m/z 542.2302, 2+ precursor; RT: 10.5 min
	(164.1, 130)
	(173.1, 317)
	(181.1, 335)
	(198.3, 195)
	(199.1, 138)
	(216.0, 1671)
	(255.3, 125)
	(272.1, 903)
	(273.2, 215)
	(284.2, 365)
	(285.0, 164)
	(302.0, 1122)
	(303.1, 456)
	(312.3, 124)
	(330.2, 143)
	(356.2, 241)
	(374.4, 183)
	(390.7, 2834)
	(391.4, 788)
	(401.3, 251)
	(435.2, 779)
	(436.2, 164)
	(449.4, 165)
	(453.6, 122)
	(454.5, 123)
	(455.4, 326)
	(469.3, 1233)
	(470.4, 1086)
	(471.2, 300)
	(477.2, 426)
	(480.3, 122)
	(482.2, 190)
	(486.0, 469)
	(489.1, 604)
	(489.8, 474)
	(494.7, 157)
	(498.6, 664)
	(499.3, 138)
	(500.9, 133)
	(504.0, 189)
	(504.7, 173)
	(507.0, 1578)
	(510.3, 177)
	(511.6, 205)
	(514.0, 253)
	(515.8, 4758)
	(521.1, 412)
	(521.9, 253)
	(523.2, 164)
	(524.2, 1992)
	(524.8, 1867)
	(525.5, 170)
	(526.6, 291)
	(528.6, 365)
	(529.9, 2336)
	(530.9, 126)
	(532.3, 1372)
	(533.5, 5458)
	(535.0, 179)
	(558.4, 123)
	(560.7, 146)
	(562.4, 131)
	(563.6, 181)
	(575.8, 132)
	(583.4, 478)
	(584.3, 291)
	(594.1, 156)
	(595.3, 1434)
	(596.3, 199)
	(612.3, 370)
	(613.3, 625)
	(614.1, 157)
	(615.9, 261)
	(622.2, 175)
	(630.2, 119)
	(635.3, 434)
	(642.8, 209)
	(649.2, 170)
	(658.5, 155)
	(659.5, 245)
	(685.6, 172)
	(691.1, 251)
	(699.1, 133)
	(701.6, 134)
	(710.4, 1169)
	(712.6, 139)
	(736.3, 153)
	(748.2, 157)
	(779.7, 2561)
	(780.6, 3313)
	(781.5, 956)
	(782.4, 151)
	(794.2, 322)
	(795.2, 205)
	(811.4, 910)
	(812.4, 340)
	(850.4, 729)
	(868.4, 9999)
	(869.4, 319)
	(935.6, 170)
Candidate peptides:
  SQGTDC[Carbamidomethyl]YPR	0.99
Mods: carbamidomethylation on C6 | Chemical formula: C43H66N14O17S | Theoretical neutral mass: 1082.4451 Da | Explained intensity: 33% | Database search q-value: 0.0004 | Neutral mass: 1082.446 Da | Residues the ladder does not order: S1-Q2, P8-R9
Peak labels: 868.4 is y7, 533.5 is prec-H2O++, 595.3 is y4, 710.4 is y5, 811.4 is y6, 272.1 is y2, 435.2 is y3, 850.4 is y7-H2O, 869.4 is y7 isotope, 356.2 is b4-H2O, 273.2 is b3, 596.3 is y4 isotope, 436.2 is y3 isotope

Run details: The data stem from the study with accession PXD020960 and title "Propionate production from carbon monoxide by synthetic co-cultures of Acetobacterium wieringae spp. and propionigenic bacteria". Species in the dataset: Acetobacterium wieringae and Anaerotignum neopropionicum DSM 3847. The sample: strain: Acetobacterium wieringae strain JM + Anaerotignum neopropionicum DSM 3847; material: cell pellet; treatment: carbon monoxide with 20 mM acetate; medium: basal medium with 1 mM formate, 0.1 g/L yeast extract, 20 mM acetate, CO/N2/CO2 (50:30:20) headspace; time: day 4; extract: SDS lysate, in-gel trypsin digest; fraction: gel slice 2. Digestion: trypsin. The fragmentation method was CID, and the measurements were made on LTQ Orbitrap. The fragment scans are low resolution (about ±0.5 m/z).